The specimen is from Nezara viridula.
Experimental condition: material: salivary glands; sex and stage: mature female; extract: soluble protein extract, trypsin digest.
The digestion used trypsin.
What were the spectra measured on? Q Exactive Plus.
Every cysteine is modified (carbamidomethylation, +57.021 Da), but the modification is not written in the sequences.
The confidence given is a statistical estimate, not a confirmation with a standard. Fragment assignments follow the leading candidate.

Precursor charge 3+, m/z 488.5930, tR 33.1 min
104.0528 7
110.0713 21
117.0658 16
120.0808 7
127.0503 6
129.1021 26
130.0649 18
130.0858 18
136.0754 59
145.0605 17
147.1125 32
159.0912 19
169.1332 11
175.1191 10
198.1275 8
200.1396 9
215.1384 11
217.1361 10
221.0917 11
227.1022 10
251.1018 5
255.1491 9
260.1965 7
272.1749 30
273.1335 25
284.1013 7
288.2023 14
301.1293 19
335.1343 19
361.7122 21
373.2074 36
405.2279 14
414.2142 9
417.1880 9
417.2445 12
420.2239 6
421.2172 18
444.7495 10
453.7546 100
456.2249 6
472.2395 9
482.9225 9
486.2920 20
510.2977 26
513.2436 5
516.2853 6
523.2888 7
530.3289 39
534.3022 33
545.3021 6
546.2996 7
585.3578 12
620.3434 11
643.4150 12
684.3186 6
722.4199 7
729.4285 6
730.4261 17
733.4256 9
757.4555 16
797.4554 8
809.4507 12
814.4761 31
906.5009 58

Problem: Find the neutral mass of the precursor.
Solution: First m/z − 1.00728, then × 3: 1462.757 Da.

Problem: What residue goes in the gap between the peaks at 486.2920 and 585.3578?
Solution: Between the peaks lies a gap of 99.0658, matching valine (V), for which the residue mass is 99.0684.

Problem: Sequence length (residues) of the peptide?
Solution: Residue count: 13.

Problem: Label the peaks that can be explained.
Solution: 147.11: y_1 +K, 373.21: y_3 +PE, 486.29: y_4 +L, 585.36: y_5 +V, 722.42: y_6 +H, 361.71: y_6++, 809.45: y_7 +S, 405.23: y_7++, 906.50: y_8 +P, 453.75: y_8++, 510.30: y_9++ +I, 145.06: b_2 +GS, 129.10: y_1-H2O, 130.09: y_1-NH3, 444.75: y_8-H2O++, 127.05: b_2-H2O, 117.07: a_2, 227.10: int PE, 273.13: int NW-CO, 301.13: int NW, 414.21: int NWI, 421.22: int PSHV, 534.30: int PSHVL, 110.07: immonium H, 159.09: immonium W

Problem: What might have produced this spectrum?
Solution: {"GSNWIPSHVLPEK": "99%"}
Further peaks fit a co-eluting peptide: YGNILEIR (2+), giving 175.12: y_1, 221.09: b_2, 288.20: y_2, 335.13: b_3, 417.24: y_3, 530.33: y_4, 643.42: y_5, 757.46: y_6, 814.48: y_7